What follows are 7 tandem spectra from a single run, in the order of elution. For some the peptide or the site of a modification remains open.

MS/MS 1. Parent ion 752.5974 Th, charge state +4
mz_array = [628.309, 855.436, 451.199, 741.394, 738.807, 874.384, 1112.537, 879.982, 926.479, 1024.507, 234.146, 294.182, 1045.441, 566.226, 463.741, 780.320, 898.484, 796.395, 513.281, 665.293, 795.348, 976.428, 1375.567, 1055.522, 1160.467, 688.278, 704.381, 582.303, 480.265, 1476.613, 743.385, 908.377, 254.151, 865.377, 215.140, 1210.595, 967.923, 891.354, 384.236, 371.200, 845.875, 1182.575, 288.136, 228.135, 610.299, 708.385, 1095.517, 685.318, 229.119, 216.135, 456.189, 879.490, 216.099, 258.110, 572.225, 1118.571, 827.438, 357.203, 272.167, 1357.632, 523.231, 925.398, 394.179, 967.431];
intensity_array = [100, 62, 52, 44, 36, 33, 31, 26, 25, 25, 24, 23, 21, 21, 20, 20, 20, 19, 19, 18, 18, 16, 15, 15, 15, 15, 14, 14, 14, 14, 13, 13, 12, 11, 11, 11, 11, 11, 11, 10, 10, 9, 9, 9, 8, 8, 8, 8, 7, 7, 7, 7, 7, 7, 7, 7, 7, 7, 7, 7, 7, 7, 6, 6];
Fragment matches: 628.309 b(6); 855.436 b(8); 451.199 y(4); 741.394 b(7); 738.807 y(13) 2+; 874.384 y(16) 2+; 1112.537 b(11); 926.479 b(9); 234.146 y(2); 1045.441 y(9); 566.226 y(5); 463.741 b(9) 2+; 780.320 y(7); 898.484 a(9); 513.281 b(5); 665.293 y(6); 795.348 y(14) 2+; 976.428 y(18) 2+; 1375.567 y(12); 1055.522 b(10); 1160.467 y(10); 688.278 y(12) 2+; 1476.613 y(13); 908.377 y(8); 865.377 y(16)-H2O 2+; 215.140 int. TL; 967.923 y(18)-NH3 2+; 891.354 y(8)-NH3; 384.236 b(4); 371.200 b(7) 2+; 845.875 y(15) 2+; 228.135 int. LN; 610.299 b(6)-H2O; 1095.517 b(11)-NH3; 229.119 int. VE; 216.135 y(2)-H2O; 216.099 int. SQ; 258.110 int. AEG; 572.225 y(10)-NH3 2+; 827.438 a(8); 523.231 y(9) 2+; 394.179 y(3); 967.431 y(18)-H2O 2+
Top hit: GRAVEDLNAEGFGTLTSQDHQDVDGC[Carbamidomethyl]SK with an M+1 precursor
Reliability: 0.99
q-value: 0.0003
Organism: Kuenenia stuttgartiensis

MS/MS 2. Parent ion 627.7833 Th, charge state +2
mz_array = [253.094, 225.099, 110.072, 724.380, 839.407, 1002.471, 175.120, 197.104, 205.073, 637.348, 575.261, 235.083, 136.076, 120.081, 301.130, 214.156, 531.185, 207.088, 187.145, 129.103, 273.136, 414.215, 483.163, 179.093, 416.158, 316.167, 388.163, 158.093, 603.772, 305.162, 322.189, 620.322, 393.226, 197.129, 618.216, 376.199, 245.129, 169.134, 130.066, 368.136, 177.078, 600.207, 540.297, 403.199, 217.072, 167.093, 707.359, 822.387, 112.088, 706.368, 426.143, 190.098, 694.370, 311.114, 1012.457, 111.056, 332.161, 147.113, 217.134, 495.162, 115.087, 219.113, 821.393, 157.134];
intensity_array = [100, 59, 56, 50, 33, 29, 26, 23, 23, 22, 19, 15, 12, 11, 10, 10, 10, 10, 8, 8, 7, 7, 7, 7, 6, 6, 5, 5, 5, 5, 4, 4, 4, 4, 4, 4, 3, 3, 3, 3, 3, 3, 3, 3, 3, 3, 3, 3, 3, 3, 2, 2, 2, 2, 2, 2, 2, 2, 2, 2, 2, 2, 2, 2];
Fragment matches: 253.094 b(2); 225.099 a(2); 110.072 imm H; 724.380 y(6); 839.407 y(7); 1002.471 y(8); 175.120 y(1); 637.348 y(5); 235.083 b(2)-H2O; 136.076 imm Y; 120.081 imm F; 301.130 int. HY; 531.185 b(4); 273.136 int. HY-CO; 416.158 b(3); 316.167 int. PFA; 388.163 a(3); 158.093 y(1)-NH3; 305.162 y(2)-NH3; 322.189 y(2); 620.322 y(5)-NH3; 393.226 y(3); 618.216 b(5); 376.199 y(3)-NH3; 245.129 int. PF; 600.207 b(5)-H2O; 540.297 y(4); 403.199 int. SPFA; 707.359 y(6)-NH3; 822.387 y(7)-NH3; 112.088 imm R-NH3; 706.368 y(6)-H2O; 332.161 int. SPF; 217.134 int. PF-CO; 219.113 int. FA; 821.393 y(7)-H2O
Top hit: [Formyl]-SHYDSPFAFR
Reliability: 0.90
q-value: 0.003
Organism: Kuenenia stuttgartiensis

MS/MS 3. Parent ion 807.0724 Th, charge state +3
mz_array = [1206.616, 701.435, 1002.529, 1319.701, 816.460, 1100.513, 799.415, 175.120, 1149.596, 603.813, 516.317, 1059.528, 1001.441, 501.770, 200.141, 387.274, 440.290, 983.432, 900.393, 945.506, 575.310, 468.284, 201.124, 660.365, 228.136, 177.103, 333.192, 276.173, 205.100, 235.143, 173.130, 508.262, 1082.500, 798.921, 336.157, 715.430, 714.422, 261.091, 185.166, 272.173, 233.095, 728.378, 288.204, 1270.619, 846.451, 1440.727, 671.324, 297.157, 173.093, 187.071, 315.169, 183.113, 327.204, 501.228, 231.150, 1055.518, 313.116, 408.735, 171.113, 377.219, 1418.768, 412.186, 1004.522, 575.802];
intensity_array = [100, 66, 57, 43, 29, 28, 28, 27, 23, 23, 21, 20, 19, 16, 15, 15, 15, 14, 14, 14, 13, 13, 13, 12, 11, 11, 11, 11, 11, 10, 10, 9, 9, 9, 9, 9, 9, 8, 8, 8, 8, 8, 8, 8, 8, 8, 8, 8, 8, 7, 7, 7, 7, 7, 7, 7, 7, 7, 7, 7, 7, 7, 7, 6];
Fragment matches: 1206.616 y(11); 701.435 y(6); 1002.529 y(9); 1319.701 y(12); 816.460 y(7); 1100.513 b(9); 1149.596 y(10); 603.813 y(11) 2+; 516.317 y(4); 1001.441 b(8); 501.770 y(9) 2+; 387.274 y(3); 983.432 b(8)-H2O; 900.393 b(7); 945.506 y(8); 201.124 int. TV; 177.103 int. GF-CO; 276.173 b(2); 205.100 int. GF; 173.130 int. TV-CO; 508.262 b(4); 1082.500 b(9)-H2O; 233.095 int. TM; 288.204 y(2); 1270.619 b(11); 671.324 b(5); 297.157 int. GKE-H2O; 187.071 int. GE; 315.169 int. GKE; 183.113 int. TV-H2O; 501.228 b(8) 2+; 408.735 y(7) 2+; 171.113 int. IG; 377.219 b(3); 1418.768 y(13)
Top hit: KFTMYNDTVIGFGEDGKEVVR[Methyl]
Reliability: 0.30
Other candidates: KFTMYNDTVIGFGEDGKE[Methyl]VVR (confidence 0.30)

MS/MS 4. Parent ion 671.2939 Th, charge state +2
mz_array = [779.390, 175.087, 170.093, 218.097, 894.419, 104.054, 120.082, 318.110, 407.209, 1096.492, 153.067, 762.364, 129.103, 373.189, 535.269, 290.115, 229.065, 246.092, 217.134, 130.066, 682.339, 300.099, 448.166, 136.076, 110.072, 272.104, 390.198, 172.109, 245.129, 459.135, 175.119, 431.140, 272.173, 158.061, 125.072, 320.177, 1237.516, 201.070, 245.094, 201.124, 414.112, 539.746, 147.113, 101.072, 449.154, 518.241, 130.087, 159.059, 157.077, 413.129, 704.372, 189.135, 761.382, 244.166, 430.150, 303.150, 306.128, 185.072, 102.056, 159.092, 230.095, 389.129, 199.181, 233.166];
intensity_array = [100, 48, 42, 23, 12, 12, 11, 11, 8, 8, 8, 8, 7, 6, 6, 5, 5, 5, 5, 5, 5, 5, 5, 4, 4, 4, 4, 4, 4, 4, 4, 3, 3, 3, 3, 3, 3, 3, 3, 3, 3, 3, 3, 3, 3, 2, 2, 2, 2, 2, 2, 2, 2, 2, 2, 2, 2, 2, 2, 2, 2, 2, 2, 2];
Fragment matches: 779.390 y(6); 218.097 a(2); 894.419 y(7); 104.054 imm M; 120.082 imm F; 318.110 int. W[Oxidation]D; 407.209 y(3); 1096.492 y(8); 762.364 y(6)-NH3; 373.189 int. PFQ; 535.269 y(4); 290.115 int. W[Oxidation]D-CO; 229.065 b(2)-NH3; 246.092 b(2); 217.134 int. PF-CO; 682.339 y(5); 448.166 b(3); 390.198 y(6) 2+; 172.109 y(1)-NH3; 245.129 int. PF; 431.140 b(3)-NH3; 320.177 y(2); 539.746 y(8)-H2O 2+; 101.072 imm Q; 449.154 int. MW[Oxidation]D; 518.241 y(4)-NH3; 189.135 y(1); 761.382 y(6)-H2O; 303.150 y(2)-NH3; 159.092 imm W
Top hit: NMW[Oxidation]DPFQSMR[Methyl]
Reliability: 0.90
Organism: Kuenenia stuttgartiensis

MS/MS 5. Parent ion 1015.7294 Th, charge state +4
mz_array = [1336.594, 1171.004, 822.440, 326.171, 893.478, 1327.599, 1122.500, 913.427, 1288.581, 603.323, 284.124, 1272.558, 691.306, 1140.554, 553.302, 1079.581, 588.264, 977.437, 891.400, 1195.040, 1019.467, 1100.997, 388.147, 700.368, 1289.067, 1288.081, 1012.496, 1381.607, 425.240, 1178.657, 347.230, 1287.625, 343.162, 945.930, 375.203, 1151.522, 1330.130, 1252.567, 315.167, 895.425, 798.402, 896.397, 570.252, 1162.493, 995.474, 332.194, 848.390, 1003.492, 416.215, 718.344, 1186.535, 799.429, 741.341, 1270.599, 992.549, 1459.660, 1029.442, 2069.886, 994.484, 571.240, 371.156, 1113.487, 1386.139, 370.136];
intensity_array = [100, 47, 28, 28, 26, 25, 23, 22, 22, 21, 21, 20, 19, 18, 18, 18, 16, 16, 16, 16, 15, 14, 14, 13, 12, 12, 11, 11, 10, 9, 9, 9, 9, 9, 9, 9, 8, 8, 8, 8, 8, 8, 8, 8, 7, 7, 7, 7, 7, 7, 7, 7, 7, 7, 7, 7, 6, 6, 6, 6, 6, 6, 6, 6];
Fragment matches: 1336.594 y(23) 2+; 326.171 int. DPL; 1327.599 y(23)-H2O 2+; 913.427 b(9); 1288.581 y(22) 2+ isotope; 603.323 y(5); 284.124 int. PGE; 1272.558 y(11)-NH3; 1140.554 b(11); 553.302 int. PLDVQ; 588.264 b(6); 891.400 y(23) 3+; 1195.040 y(20) 2+; 1019.467 y(17) 2+; 1100.997 y(18) 2+; 388.147 int. NTGD; 700.368 int. PLDVQF; 1288.081 y(22) 2+; 1012.496 b(10); 425.240 int. PLDV; 1287.625 b(12); 343.162 int. DVQ; 945.930 y(16) 2+; 375.203 int. VQF; 1151.522 y(19) 2+; 315.167 b(3); 895.425 b(9)-H2O; 798.402 b(8); 896.397 b(9)-NH3; 570.252 b(6)-H2O; 995.474 b(10)-NH3; 332.194 y(3); 1003.492 y(8); 416.215 b(4); 718.344 y(6); 1186.535 y(20)-NH3 2+; 1270.599 b(12)-NH3; 1459.660 y(25) 2+; 994.484 b(10)-H2O; 571.240 b(6)-NH3; 371.156 int. TGDP; 1386.139 y(24) 2+
Top hit: SLNTGDPLDVQFVPGESTYFNMAVWNGDREDRN[Deamidated]GQK with an M+2 precursor
Reliability: 0.90
Organism: Kuenenia stuttgartiensis

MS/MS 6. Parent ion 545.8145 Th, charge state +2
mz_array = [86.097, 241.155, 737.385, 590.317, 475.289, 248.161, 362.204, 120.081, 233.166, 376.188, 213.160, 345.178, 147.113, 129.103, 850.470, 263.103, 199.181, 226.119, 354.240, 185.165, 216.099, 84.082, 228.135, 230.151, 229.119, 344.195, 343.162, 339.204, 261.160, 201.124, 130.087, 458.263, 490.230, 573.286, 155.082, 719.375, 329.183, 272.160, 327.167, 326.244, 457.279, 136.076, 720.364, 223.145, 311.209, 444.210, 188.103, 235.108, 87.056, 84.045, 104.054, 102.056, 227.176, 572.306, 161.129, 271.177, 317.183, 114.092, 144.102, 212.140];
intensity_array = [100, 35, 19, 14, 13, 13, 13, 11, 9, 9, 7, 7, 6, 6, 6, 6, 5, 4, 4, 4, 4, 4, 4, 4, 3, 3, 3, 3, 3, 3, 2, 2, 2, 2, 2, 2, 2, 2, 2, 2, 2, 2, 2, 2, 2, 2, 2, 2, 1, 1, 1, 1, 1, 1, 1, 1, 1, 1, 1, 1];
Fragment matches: 86.097 imm L/I; 241.155 b(2); 737.385 y(6); 590.317 y(5); 475.289 y(4); 248.161 y(2); 362.204 y(3); 120.081 imm F; 233.166 int. LF-CO; 376.188 int. LFD; 213.160 a(2); 345.178 y(3)-NH3; 147.113 y(1); 129.103 y(1)-H2O; 850.470 y(7); 263.103 int. FD; 354.240 b(3); 216.099 int. NT; 84.082 imm K-NH3; 228.135 int. LN; 230.151 y(2)-H2O; 229.119 int. DL; 344.195 y(3)-H2O; 343.162 int. DLN; 261.160 int. LF; 201.124 int. DL-CO; 130.087 y(1)-NH3; 458.263 y(4)-NH3; 490.230 int. FDLN; 573.286 y(5)-NH3; 719.375 y(6)-H2O; 329.183 int. LNT; 326.244 a(3); 457.279 y(4)-H2O; 720.364 y(6)-NH3; 223.145 b(2)-H2O; 444.210 int. DLNT; 188.103 int. NT-CO; 235.108 int. FD-CO; 87.056 imm N; 572.306 y(5)-H2O; 114.092 a(1)
Top hit: [Formyl]-IVLFDLNTK
Reliability: 0.90
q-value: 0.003
Organism: Kuenenia stuttgartiensis

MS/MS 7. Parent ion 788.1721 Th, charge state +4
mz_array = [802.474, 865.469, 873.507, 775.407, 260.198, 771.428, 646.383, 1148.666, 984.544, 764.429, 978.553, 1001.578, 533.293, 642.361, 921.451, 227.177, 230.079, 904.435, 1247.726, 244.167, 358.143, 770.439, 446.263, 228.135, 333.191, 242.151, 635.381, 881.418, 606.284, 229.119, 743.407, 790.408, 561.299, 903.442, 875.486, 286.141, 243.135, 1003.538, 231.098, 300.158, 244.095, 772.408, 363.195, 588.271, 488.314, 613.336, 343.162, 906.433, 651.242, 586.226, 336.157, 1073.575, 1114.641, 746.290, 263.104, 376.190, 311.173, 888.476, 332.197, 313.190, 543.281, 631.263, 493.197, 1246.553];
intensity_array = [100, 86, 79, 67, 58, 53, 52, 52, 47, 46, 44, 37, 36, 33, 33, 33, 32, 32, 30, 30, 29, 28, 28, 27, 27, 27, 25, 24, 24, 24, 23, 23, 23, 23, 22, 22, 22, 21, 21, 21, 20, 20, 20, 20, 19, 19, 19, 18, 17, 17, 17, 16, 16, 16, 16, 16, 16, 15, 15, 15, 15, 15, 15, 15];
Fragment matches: 865.469 y(7); 260.198 y(2); 1148.666 y(10); 764.429 y(6); 978.553 y(8); 921.451 b(9); 227.177 b(2); 904.435 b(9)-NH3; 1247.726 y(11); 635.381 y(5); 790.408 b(8); 903.442 b(9)-H2O; 772.408 b(8)-H2O; 488.314 y(4); 343.162 int. NEV; 376.190 int. FDL; 313.190 int. VVN; 493.197 int. TEFD
Top hit: LLTGNFSGMPVVNNNNEVVGIITEFDLIK with an M+2 precursor
Reliability: 0.80

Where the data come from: Organisms in this study: Candidatus Kuenenia stuttgartensis and Candidatus Brocadia sapporoensis. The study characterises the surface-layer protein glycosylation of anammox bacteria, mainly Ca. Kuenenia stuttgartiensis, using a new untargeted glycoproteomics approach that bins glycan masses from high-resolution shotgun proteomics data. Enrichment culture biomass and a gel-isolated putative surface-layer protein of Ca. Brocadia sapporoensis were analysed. Digestion enzyme: trypsin. Instrument: Q Exactive, HCD.